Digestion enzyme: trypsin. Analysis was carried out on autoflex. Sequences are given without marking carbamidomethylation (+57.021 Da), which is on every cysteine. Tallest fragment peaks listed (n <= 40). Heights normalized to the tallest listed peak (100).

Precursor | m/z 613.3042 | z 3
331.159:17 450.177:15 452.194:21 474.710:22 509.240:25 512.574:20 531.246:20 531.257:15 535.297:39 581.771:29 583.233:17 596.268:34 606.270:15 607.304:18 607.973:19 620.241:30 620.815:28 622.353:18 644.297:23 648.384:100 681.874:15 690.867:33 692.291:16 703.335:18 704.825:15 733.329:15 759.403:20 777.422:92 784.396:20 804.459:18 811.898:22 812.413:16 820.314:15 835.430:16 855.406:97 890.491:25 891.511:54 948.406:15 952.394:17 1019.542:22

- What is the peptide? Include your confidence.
  KSDECKAEIELFVNR (confidence 0.99)

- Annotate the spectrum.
  b3 = 331.159; b8^2 = 474.710; b9^2 = 531.246; y4 = 535.297; parent-18^3 = 607.304; b5 = 620.241; y5 = 648.384; y6-18 = 759.403; y6 = 777.422; y13^2 = 811.898; y14^2 = 855.406; b8 = 948.406; y8 = 1019.542

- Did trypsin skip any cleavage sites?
  2, located after K1 and K6.